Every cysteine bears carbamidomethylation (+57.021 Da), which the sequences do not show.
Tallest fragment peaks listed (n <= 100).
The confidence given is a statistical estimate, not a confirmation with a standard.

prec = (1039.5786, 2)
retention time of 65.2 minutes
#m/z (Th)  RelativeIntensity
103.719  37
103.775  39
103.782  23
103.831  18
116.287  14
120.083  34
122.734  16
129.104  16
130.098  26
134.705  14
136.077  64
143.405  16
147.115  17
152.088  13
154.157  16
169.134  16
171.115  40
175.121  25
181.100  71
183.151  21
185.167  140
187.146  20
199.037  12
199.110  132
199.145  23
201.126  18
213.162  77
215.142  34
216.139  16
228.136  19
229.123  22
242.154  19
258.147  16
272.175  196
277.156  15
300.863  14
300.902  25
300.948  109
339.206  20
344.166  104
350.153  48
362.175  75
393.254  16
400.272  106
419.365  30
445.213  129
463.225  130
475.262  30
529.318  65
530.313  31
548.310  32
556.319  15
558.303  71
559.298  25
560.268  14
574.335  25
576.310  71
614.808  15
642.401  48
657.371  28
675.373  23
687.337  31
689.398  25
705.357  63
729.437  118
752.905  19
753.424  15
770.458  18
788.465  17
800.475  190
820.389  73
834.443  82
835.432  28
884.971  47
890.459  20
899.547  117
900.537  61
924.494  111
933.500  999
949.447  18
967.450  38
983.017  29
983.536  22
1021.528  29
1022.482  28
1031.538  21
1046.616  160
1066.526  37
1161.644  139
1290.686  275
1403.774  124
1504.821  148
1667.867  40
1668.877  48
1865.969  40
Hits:
#1 LVPTYTIEDFVASLEKPR (99%)
Mods: none
Calculated mass: 2077.1096 Da
Precursor error: +15.9 ppm
Share of listed intensity explained: 74%
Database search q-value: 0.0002
Annotated peaks: 175.12 = y1, 272.18 = y2, 400.27 = y3, 529.32 = y4, 642.40 = y5, 729.44 = y6, 800.48 = y7, 899.55 = y8, 1046.62 = y9, 1161.64 = y10, 1290.69 = y11, 1403.77 = y12, 1504.82 = y13, 752.91 = y13(2+), 1667.87 = y14, 834.44 = y14(2+), 884.97 = y15(2+), 1865.97 = y16, 933.50 = y16(2+), 213.16 = b2, 574.34 = b5, 675.37 = b6, 788.47 = b7, 924.49 = y16-H2O(2+), 393.25 = b4-H2O, 556.32 = b5-H2O, 657.37 = b6-H2O, 770.46 = b7-H2O, 185.17 = a2, 171.12 = internal-VA, 181.10 = internal-PT-H2O, 187.15 = internal-TI-CO, 199.11 = internal-PT, 201.13 = internal-SL, 215.14 = internal-TI, 258.15 = internal-EK, 344.17 = internal-PTY-H2O, 362.18 = internal-PTY, 463.23 = internal-PTYT, 576.31 = internal-PTYTI, 705.36 = internal-PTYTIE, 120.08 = F immonium, 136.08 = Y immonium, 1668.88 = y14 13C

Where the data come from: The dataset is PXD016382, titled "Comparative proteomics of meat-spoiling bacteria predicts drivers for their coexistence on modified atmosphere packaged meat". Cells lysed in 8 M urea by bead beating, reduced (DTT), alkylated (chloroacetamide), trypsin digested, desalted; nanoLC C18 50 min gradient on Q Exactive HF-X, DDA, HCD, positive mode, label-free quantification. Conditions of this sample: material: bacterial cells; medium: meat simulation medium; time: exponential growth phase. Digestion of the proteins employed trypsin. MS2 spectra: HCD, acquired on Q Exactive HF-X.